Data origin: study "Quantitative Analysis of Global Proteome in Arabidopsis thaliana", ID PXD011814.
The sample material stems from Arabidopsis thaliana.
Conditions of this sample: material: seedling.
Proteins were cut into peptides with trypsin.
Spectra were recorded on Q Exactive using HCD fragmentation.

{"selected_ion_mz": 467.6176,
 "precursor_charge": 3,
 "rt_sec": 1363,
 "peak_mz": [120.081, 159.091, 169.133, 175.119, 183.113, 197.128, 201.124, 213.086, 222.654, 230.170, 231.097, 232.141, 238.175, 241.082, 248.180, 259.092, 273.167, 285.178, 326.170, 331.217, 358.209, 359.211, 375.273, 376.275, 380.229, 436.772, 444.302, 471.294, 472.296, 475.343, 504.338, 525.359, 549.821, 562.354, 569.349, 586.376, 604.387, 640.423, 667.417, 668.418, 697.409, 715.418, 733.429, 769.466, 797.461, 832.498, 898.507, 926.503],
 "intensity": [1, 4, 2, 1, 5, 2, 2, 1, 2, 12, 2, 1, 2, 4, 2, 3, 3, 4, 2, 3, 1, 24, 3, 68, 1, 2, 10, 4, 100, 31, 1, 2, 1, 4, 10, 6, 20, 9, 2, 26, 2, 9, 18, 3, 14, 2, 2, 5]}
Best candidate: [TMT6plex]-EIPVEEVK[TMT6plex]
Conf.: 0.99
Modifications: a TMT 6/10/11-plex tag on the N-terminus and a TMT 6/10/11-plex tag on K8; Formula: C58[13C]8H111N11[15N]2O19; Theoretical neutral mass: 1399.8328 Da; Share of listed intensity explained: 89%
Interpreted peaks: {"169.133": "PV-CO internal", "197.128": "PV internal", "230.170": "whole tag", "231.097": "EE-CO internal", "238.175": "y2(2+)", "241.082": "EE-H2O internal", "259.092": "EE internal", "326.170": "PVE internal", "331.217": "a1", "358.209": "y4-H2O(2+)", "359.211": "b1", "376.275": "y1", "444.302": "a2", "472.296": "b2", "475.343": "y2", "569.349": "b3", "586.376": "y3-H2O", "604.387": "y3", "640.423": "a4", "668.418": "b4", "715.418": "y4-H2O", "733.429": "y4", "769.466": "a5", "797.461": "b5", "832.498": "y5", "898.507": "a6", "926.503": "b6"}